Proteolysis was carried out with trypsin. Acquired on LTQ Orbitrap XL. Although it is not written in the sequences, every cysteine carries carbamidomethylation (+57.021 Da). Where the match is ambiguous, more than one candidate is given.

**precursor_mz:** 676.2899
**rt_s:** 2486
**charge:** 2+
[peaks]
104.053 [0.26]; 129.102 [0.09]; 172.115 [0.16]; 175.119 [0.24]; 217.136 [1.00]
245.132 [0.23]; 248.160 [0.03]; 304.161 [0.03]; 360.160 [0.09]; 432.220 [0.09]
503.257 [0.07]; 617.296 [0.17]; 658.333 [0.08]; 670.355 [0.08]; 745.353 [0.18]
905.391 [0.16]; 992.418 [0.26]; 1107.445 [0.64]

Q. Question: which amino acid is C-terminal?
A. R, arginine.

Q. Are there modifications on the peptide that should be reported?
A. Nope.

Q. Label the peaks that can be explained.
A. y1+ = 175.12, y2+ = 304.16, y3+ = 432.22, y4+ = 503.26, y5+ = 617.30, y6+ = 745.35, y7+ = 905.39, y8+ = 992.42, y9+ = 1107.45, b2+ = 245.13, b3+ = 360.16, a2+ = 217.14, immonium M = 104.05

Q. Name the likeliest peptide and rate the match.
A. MLDSCQNAQER (confidence 99%)

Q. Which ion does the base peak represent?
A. Ion: a2+. m/z: 217.136. Corresponds to the first 2 residues (ML), charge 1+, minus CO.

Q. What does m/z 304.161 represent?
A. Ion: y2+. m/z: 304.161. Corresponds to the last 2 residues (ER), charge 1+.